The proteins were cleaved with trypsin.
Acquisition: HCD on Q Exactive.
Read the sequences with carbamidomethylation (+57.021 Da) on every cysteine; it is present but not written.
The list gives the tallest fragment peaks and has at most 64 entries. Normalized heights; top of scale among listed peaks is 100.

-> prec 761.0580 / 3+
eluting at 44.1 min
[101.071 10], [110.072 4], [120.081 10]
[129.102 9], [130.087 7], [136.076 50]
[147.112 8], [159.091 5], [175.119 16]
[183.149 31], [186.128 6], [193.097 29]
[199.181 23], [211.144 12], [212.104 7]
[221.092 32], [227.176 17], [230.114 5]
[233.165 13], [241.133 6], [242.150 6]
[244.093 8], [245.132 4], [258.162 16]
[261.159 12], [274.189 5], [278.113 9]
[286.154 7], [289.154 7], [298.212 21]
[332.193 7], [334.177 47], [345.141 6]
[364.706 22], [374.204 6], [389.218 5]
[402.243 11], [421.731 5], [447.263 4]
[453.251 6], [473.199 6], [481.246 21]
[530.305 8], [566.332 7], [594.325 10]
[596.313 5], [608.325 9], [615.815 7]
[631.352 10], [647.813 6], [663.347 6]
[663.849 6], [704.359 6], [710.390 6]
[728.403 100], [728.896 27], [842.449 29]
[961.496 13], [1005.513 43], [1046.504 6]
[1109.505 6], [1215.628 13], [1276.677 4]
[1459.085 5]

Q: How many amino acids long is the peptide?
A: Residues: 19.

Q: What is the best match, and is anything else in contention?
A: {"GYIFIQTDQPIYNPTQQVR": "confident"}

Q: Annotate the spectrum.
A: imm Q 101.07 | imm F 120.08 | imm Y 136.08 | y1 175.12 | int(PI-CO) 183.15 | a2 193.10 | int(PI) 211.14 | int(NP) 212.10 | b2 221.09 | int(QT) 230.11 | int(IF-CO) 233.17 | int(IQ) 242.15 | int(DQ) 244.09 | int(IF) 261.16 | y2 274.19 | int(YN) 278.11 | b3 334.18 | int(QTD) 345.14 | y6²⁺ 364.71 | int(FIQ) 389.22 | y3 402.24 | y7²⁺ 421.73 | a4 453.25 | int(QTDQ) 473.20 | b4 481.25 | y4 530.31 | a5 566.33 | b5 594.33 | y10²⁺ 608.33 | y5 631.35 | y11-H2O²⁺ 663.35 | y11-NH3²⁺ 663.85 | y6-H2O 710.39 | y6 728.40 | y7 842.45 | y8 1005.51

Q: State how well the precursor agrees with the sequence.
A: Since the calculated m/z is 761.0586, the error works out to -0.7 ppm.

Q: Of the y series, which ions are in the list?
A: y1, y2, y3, y4, y5, y6, y7, y8 and y10.

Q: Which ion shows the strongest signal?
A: m/z 728.403 corresponds to y6, i.e. the last 6 residues (PTQQVR), charge 1+.

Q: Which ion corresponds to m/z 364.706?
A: Peak at m/z 364.706, assigned y6²⁺: the last 6 residues (PTQQVR), charge 2+.